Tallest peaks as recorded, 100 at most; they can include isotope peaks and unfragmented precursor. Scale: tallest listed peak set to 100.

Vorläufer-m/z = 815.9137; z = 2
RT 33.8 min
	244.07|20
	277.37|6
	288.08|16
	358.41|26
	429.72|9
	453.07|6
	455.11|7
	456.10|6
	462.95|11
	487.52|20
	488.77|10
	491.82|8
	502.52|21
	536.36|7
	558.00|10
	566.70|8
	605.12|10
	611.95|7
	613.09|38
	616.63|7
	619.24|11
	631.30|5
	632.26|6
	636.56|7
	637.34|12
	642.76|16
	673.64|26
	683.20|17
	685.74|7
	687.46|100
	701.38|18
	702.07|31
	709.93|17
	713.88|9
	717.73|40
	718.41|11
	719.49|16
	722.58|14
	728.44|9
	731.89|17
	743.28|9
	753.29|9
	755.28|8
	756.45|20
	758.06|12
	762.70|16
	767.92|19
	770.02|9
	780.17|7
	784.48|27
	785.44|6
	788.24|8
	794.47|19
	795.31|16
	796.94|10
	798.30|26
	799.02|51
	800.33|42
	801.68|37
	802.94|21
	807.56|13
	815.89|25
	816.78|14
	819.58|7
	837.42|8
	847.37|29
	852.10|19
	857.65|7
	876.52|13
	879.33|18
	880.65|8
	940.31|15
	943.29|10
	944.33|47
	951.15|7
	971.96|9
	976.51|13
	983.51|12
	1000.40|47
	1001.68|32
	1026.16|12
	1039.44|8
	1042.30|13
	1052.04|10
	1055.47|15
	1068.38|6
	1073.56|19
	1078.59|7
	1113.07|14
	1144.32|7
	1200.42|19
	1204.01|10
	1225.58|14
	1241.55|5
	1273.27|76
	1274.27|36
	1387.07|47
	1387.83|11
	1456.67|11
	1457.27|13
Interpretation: SAEETLSLIEAENPK
Confidence in the match: secure, 99%
Lower-ranked matches: none close
Mods: none
Formula: C69H115N17O28
Calculated mass: 1629.8097 Da
Mass error: +1.9 ppm
Matched intensity: 21%
Bonds covered: 8 of 14
Measured neutral mass: 1629.813 Da
Order taken from the database: S1-E3, E4-L6, E12-N13, P14-K15
Peaks accounted for: y6 at 687.46, y9 at 1000.40, b9 at 944.33, y7 at 800.33, b6-H2O at 613.09, y2 at 244.07, b10 at 1073.56, b3 at 288.08, b10-H2O at 1055.47, b7 at 718.41, b11 at 1144.32, b6 at 631.30

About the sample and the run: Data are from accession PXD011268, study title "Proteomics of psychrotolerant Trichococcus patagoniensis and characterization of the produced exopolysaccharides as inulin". Sample from Trichococcus patagoniensis. Sample details: strain: DSM 18806T; material: cells; treatment: growth at 30 °C; extract: French press lysate, in-gel tryptic digest; fraction: gel slice d. Digestion: trypsin. MS/MS on LTQ Orbitrap, fragmentation by CID. Fragments were measured at unit resolution, so match them within 0.5 m/z.